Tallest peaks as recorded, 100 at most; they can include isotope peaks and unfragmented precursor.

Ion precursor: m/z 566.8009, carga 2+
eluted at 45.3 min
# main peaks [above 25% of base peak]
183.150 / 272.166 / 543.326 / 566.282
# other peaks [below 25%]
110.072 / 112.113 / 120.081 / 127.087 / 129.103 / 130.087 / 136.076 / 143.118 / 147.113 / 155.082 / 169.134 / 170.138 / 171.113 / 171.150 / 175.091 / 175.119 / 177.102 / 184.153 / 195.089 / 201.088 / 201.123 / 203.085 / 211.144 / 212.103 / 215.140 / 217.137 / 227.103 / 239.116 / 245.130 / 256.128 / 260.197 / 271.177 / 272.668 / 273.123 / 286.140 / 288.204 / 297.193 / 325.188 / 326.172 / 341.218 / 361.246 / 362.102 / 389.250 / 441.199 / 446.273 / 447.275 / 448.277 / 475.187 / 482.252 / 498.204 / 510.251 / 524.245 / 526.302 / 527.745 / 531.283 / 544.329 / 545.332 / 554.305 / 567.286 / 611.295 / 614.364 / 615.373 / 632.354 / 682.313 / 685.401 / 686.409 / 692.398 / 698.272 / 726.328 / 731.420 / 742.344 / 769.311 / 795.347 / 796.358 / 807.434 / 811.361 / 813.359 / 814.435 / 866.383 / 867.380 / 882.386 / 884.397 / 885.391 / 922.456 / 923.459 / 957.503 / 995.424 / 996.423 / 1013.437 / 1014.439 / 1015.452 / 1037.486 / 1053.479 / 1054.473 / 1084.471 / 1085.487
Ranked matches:
1. [+26.0157]-ALDDMISTLK (70%)
Measured neutral mass: 1131.587 Da
Ion assignments:
129.103	y1-H2O+
130.087	y1-NH3+
147.113	y1+
183.150	a2+
184.153	a2+ iso1
211.144	b2+
260.197	y2+
326.172	b3+
361.246	y3+
441.199	b4+
448.277	y4+
692.398	y6+
807.434	y7+
922.456	y8+
923.459	y8+ iso1

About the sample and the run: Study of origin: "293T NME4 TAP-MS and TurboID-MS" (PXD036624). Sample origin: Homo sapiens. Stable HEK293T cells expressing SFB-tagged or TurboID-fused NME4; membrane and soluble fractions pooled; affinity purification (TAP or streptavidin); SDS-PAGE gel bands in-gel trypsin digested; nano reverse-phase C18 LC-MS/MS on an Orbitrap. The sample: strain: HEK293T; material: cells; treatment: bait: NME4. enzyme=trypsin. Fragmentation was carried out by HCD, with Q Exactive HF as the instrument.